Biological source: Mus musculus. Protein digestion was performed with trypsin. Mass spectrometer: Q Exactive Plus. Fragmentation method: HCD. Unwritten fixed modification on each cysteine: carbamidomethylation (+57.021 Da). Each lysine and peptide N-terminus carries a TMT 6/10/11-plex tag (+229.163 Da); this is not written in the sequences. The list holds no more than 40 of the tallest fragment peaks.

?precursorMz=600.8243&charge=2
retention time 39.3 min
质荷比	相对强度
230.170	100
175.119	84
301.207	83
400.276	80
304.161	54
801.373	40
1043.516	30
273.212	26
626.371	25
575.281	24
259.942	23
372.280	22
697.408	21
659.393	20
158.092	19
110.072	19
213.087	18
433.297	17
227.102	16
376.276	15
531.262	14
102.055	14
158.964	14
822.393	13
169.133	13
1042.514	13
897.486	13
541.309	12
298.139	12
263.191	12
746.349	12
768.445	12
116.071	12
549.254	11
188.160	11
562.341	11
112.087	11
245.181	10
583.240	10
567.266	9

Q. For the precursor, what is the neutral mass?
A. A neutral mass of 1199.634 Da follows from (m/z − 1.00728) × 2.

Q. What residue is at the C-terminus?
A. That is arginine (R).

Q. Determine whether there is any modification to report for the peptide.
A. No modification to report.

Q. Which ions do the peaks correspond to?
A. immonium E 102.06 | immonium R-NH3 112.09 | y1-NH3 158.09 | y1 175.12 | internal PE 227.10 | whole tag 230.17 | a1 273.21 | internal PEA 298.14 | b1 301.21 | y2 304.16 | a2 372.28 | b2 400.28 | y5 575.28 | b4 626.37 | b5 697.41 | b6 768.45 | y7 801.37 | b7 897.49

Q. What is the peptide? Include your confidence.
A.
#1 AVPEAAEER (99%)

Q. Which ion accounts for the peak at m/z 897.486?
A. At m/z 897.486: b7, corresponding to the first 7 residues (AVPEAAE), charge 1+.

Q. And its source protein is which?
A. Eukaryotic translation initiation factor 3 subunit B (Eif3b, Q8JZQ9), residues 8 to 16.

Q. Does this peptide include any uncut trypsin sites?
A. Count: 0.